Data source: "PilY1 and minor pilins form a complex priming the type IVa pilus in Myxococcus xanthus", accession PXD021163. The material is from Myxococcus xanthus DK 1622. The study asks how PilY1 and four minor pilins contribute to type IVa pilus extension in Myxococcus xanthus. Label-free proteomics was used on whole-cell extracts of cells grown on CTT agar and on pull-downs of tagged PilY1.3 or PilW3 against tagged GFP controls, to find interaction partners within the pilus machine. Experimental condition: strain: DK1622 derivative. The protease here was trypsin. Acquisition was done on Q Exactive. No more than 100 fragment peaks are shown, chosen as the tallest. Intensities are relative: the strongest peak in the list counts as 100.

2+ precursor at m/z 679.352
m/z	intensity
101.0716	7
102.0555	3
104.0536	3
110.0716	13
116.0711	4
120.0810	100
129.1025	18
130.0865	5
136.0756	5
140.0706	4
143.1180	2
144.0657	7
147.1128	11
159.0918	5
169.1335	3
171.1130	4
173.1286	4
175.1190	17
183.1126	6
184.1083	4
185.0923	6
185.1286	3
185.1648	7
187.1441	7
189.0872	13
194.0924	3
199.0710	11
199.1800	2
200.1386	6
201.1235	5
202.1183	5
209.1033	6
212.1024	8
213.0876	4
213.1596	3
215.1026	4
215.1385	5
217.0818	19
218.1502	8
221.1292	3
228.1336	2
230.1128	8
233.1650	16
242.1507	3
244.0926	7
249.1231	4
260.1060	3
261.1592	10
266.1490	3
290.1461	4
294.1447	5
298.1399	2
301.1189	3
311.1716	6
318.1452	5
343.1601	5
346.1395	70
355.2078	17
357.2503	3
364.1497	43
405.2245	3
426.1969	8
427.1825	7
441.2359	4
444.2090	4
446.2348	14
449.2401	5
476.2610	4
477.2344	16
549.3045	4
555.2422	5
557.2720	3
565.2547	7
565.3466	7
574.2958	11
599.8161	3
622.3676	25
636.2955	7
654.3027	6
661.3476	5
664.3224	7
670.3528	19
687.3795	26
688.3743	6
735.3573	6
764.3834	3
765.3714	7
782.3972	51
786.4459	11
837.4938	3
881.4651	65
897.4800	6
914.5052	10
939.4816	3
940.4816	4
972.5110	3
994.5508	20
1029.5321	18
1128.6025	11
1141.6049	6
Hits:
1. QTVDQVLQGVDR | 0.90
PTMs: none | Chemical formula: C56H96N18O21 | Share of listed intensity explained: 23% | Cleavages seen: 9 of 11 | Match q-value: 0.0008 | Source protein: Conserved domain protein (MXAN_1193, Q1DD21) | Protein's organism: Myxococcus xanthus | Residues whose order the peaks leave open: Q1-T2, G9-V10
What each peak is: a1 = 101.0716; y1 = 175.1190; a2 = 202.1183; b2-H2O = 212.1024; b2-NH3 = 213.0876; b2 = 230.1128; y2 = 290.1461; b3-H2O = 311.1716; internal VDQ = 343.1601; b4-H2O = 426.1969; b4-NH3 = 427.1825; b4 = 444.2090; y4 = 446.2348; y8-NH3^2 = 449.2401; b5-NH3 = 555.2422; y5-NH3 = 557.2720; y5 = 574.2958; b6-NH3 = 654.3027; p-H2O^2 = 670.3528; y6 = 687.3795; y7 = 786.4459; y8-NH3 = 897.4800; y8 = 914.5052; y9 = 1029.5321; y10 = 1128.6025
Looks chimeric with: DTFIVC[Carbamidomethyl]GPLHAK/2 at m/z 679.35, with y1 = 147.1128; b2 = 217.0818; y2 = 218.1502; y3 = 355.2078; b3 = 364.1497; b4 = 477.2344; y5 = 565.3466; y6 = 622.3676; y7 = 782.3972; y8 = 881.4651; y9 = 994.5508